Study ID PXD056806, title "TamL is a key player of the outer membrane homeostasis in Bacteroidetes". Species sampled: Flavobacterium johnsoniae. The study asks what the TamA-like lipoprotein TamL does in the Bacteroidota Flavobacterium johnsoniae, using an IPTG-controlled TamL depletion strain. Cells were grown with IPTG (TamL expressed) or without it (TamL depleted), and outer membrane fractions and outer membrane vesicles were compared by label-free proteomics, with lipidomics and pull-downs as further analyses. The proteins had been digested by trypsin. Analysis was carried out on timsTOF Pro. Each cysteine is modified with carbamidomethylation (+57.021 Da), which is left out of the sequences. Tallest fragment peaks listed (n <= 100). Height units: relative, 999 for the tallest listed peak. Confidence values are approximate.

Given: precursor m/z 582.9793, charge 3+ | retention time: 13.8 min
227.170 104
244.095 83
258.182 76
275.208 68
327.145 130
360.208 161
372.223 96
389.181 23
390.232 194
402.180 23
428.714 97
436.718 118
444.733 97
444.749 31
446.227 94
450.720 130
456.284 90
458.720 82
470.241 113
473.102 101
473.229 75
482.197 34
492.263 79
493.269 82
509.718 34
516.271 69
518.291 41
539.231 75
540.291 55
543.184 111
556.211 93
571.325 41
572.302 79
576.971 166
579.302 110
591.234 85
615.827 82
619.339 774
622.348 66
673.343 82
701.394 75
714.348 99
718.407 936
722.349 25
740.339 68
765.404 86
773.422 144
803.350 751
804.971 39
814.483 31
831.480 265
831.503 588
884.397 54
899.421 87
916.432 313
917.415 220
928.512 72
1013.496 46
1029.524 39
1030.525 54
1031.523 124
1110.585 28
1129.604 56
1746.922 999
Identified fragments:
ion	m/z
y2 +KK	275.208
y3 +D	390.232
y4 +Q	518.291
y5 +T	619.339
y6 +V	718.407
y7 +L	831.503
b7	803.350
b7++	402.180
b8 +I	916.432
b8++	458.720
b9 +L	1029.524
y2-NH3	258.182
y3-H2O	372.223
b8-NH3	899.421
b10-H2O	1110.585
precursor-H2O+++	576.971
precursor	1746.922
Call: TTDNKNEILVTQDKK (99%)
Modified residues: none
Monoisotopic mass: 1745.9159 Da
Explained intensity: 56%
Bond coverage: 7 of 14
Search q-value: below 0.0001
From protein: TonB-dependent receptor (Fjoh_1696, A5FJ96)
Location: 727-741
Species: Flavobacterium johnsoniae
Observed mass: 1745.916 Da
Order not shown by the fragments: T1-E7